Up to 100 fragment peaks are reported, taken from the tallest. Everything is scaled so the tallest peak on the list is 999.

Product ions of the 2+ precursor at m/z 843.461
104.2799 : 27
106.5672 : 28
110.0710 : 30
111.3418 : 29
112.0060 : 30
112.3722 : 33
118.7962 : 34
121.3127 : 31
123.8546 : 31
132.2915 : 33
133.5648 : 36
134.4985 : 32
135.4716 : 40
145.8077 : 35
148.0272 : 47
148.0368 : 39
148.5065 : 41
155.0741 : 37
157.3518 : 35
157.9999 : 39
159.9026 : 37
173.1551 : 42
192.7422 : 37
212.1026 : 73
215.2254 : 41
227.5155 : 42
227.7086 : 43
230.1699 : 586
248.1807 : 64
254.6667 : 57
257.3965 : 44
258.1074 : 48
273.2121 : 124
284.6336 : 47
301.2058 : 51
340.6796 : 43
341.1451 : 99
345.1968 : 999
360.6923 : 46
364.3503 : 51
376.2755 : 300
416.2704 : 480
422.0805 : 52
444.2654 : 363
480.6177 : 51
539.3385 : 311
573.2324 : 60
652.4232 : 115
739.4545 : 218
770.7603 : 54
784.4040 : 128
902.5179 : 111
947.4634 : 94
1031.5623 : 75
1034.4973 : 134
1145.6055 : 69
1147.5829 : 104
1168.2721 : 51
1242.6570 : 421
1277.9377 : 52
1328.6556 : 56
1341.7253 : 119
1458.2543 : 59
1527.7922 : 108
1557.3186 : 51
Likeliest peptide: [TMT6plex]-DVPNEYSIYK[TMT6plex], probability 99%
Molecular formula: C72[13C]8H122N14[15N]2O23; Neutral mass: 1684.907 Da
What each peak is: 212.1026 is PN internal, 230.1699 is intact tag, 341.1451 is PNE internal, 345.1968 is b1, 376.2755 is y1, 416.2704 is a2, 444.2654 is b2, 539.3385 is y2, 652.4232 is y3, 739.4545 is y4, 784.4040 is b5, 902.5179 is y5, 947.4634 is b6, 1031.5623 is y6, 1034.4973 is b7, 1145.6055 is y7, 1147.5829 is b8, 1242.6570 is y8, 1341.7253 is y9

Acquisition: Proteolytic enzyme: trypsin. These spectra were measured on Orbitrap Fusion Lumos.